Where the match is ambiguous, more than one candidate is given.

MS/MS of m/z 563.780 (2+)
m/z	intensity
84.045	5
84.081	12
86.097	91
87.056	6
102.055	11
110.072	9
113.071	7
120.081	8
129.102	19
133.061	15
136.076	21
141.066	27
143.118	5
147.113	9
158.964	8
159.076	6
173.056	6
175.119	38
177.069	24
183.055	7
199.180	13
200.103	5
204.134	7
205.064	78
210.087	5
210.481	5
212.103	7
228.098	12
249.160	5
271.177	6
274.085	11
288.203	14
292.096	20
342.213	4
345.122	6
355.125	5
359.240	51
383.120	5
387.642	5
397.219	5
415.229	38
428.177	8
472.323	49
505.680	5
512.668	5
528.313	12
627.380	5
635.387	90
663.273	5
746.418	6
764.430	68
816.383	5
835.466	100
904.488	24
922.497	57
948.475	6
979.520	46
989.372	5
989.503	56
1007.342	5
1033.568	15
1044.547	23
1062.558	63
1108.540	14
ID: M[Oxidation]GSAEYIAIR
ID confidence: secure, 99%
Modified residues: oxidation on M1; Formula: C48H79N13O16S; Bond coverage: 9 of 9; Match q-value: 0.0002; Protein: DUF1616 domain-containing protein (NCAV_0610, A0A2K5AQ73); Taxon: Candidatus Nitrosocaldus; Residues the ladder does not order: none
Assignments:
84.045	5	imm. E-H2O
84.081	12	?
86.097	91	imm. L/I
87.056	6	?
102.055	11	imm. E
110.072	9	?
113.071	7	?
120.081	8	?
129.102	19	?
133.061	15	?
136.076	21	imm. Y
141.066	27	b2-CH4SO
143.118	5	?
147.113	9	?
158.964	8	?
159.076	6	internal-SA
173.056	6	?
175.119	38	y1
177.069	24	a2
183.055	7	?
199.180	13	?
200.103	5	?
204.134	7	?
205.064	78	b2
210.087	5	?
210.481	5	?
212.103	7	?
228.098	12	b3-CH4SO
249.160	5	?
271.177	6	y2-NH3
274.085	11	b3-H2O
288.203	14	y2
292.096	20	b3
342.213	4	y3-NH3
345.122	6	b4-H2O
355.125	5	?
359.240	51	y3
383.120	5	?
387.642	5	?
397.219	5	?
415.229	38	?
428.177	8	b5-CH4SO
472.323	49	y4
505.680	5	?
512.668	5	?
528.313	12	?
627.380	5	?
635.387	90	y5
663.273	5	?
746.418	6	y6-H2O
764.430	68	y6
816.383	5	?
835.466	100	y7
904.488	24	y8-H2O
922.497	57	y8
948.475	6	?
979.520	46	y9
989.372	5	?
989.503	56	?
1007.342	5	?
1033.568	15	?
1044.547	23	?
1062.558	63	?
1108.540	14	?

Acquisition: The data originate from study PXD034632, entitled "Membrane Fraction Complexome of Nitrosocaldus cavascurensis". Species sampled: Candidatus Nitrosocaldus cavascurensis. Sample conditions: material: cell membrane fraction; medium: freshwater medium with 1 mM ammonium chloride and 1 mM pyruvate; setting: bioreactor batch culture at 68 °C, pH 7.0; extract: n-dodecyl-beta-D-maltoside solubilized membrane proteins, blue-native PAGE gel bands. Enzyme: trypsin. MS instrument: Q Exactive HF. Multiply charged fragments may be listed at their singly charged m/z, since the data were charge-deconvoluted.